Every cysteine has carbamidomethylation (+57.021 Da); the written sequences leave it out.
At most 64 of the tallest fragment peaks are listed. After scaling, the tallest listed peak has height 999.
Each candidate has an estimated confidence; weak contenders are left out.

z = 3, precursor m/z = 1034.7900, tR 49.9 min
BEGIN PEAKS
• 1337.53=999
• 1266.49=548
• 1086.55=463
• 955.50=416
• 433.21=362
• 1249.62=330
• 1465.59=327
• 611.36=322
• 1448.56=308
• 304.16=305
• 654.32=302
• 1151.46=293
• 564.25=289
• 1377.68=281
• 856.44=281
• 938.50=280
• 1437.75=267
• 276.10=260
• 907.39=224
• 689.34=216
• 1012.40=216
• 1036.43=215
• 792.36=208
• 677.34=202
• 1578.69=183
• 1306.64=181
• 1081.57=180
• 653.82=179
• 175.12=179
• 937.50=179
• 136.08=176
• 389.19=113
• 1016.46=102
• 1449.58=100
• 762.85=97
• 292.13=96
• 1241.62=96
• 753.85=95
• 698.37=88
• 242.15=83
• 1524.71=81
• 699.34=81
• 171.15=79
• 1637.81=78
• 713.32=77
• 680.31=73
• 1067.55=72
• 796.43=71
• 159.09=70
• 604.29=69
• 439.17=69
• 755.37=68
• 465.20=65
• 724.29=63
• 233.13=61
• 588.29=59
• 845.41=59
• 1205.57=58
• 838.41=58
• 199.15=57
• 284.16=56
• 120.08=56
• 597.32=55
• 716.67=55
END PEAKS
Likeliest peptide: VVFNHTGTVMYGAM[Oxidation]LQADDEDDLMEER (prob. 99%)
Formula: C130H200N34O48S3
Precursor error: +2.1 ppm
Bond coverage: 22 of 26
Source protein: DDB1- and CUL4-associated factor 1 (DCAF1, Q9Y4B6)
Order taken from the database: F3-H5, G7-T8
Interpreted peaks:
BEGIN PEAKS
• 1337.53=999 [y11]
• 1266.49=548 [y10]
• 1086.55=463 [b10]
• 955.50=416 [b9]
• 433.21=362 [y3]
• 1249.62=330 [b11]
• 1465.59=327 [y12]
• 611.36=322 [n/a]
• 1448.56=308 [y12-NH3]
• 304.16=305 [y2]
• 654.32=302 [n/a]
• 1151.46=293 [y9]
• 564.25=289 [y4]
• 1377.68=281 [b13]
• 856.44=281 [b8]
• 938.50=280 [n/a]
• 1437.75=267 [n/a]
• 276.10=260 [internal GAM[Oxidation]]
• 907.39=224 [y7]
• 689.34=216 [b13(2+)]
• 1012.40=216 [n/a]
• 1036.43=215 [y8]
• 792.36=208 [y6]
• 677.34=202 [y5]
• 1578.69=183 [y13]
• 1306.64=181 [b12]
• 1081.57=180 [n/a]
• 653.82=179 [b12(2+)]
• 175.12=179 [y1]
• 937.50=179 [b9-H2O]
• 136.08=176 [immonium Y]
• 389.19=113 [internal M[Oxidation]LQ]
• 1016.46=102 [n/a]
• 1449.58=100 [n/a]
• 762.85=97 [b14(2+)]
• 292.13=96 [internal YGA]
• 1241.62=96 [n/a]
• 753.85=95 [b14-H2O(2+)]
• 698.37=88 [b6]
• 242.15=83 [internal LQ]
• 1524.71=81 [b14]
• 699.34=81 [n/a]
• 171.15=79 [a2]
• 1637.81=78 [b15]
• 713.32=77 [n/a]
• 680.31=73 [n/a]
• 1067.55=72 [n/a]
• 796.43=71 [n/a]
• 159.09=70 [n/a]
• 604.29=69 [n/a]
• 439.17=69 [internal YGAM[Oxidation]]
• 755.37=68 [n/a]
• 465.20=65 [n/a]
• 724.29=63 [y12-H2O(2+)]
• 233.13=61 [n/a]
• 588.29=59 [n/a]
• 845.41=59 [n/a]
• 1205.57=58 [n/a]
• 838.41=58 [n/a]
• 199.15=57 [b2]
• 284.16=56 [n/a]
• 120.08=56 [immonium F]
• 597.32=55 [b5]
• 716.67=55 [n/a]
END PEAKS

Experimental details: Species sampled: Homo sapiens. The digesting enzyme was trypsin. Fragmentation | HCD.